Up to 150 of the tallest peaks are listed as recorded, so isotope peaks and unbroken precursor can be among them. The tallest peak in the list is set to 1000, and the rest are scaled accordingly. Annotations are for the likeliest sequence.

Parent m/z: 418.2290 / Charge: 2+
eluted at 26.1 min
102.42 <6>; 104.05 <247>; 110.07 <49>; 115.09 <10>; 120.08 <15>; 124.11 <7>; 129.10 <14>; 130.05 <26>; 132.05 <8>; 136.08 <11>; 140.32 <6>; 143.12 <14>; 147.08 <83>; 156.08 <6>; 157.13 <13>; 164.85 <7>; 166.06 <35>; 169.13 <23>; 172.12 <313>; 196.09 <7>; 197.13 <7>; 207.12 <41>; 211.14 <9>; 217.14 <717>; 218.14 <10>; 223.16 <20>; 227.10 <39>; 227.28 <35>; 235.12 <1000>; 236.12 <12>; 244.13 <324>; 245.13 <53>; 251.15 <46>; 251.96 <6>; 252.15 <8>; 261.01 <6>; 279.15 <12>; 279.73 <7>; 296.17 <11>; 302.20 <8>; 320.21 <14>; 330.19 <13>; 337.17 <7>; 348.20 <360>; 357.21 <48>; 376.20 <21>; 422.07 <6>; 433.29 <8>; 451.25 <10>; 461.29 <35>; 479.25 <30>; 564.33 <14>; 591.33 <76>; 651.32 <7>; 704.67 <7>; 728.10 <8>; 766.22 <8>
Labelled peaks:
y1 +Q	147.08
y2 +P	244.13
y3 +I	357.21
y5 +PH	591.33
y5++	296.17
b4	479.25
y1-NH3	130.05
y2-NH3	227.10
a2	217.14
a4	451.25
PH-CO internal	207.12
LP internal	211.14
HI-CO internal	223.16
PH internal	235.12
HI internal	251.15
LPH internal	348.20
LPHI internal	461.29
Imm-M	104.05
Imm-H	110.07
a2 iso1	218.14
PH internal iso1	236.12
y2 iso1	245.13
Rank 1: MLPHIPQ
Est. probability: 95%
PTMs: none
Mass error: +1.5 ppm
Explained intensity: 82%
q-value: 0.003
Neutral mass: 834.443 Da

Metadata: Peptides were generated by digestion with trypsin. Ions fragmented via HCD.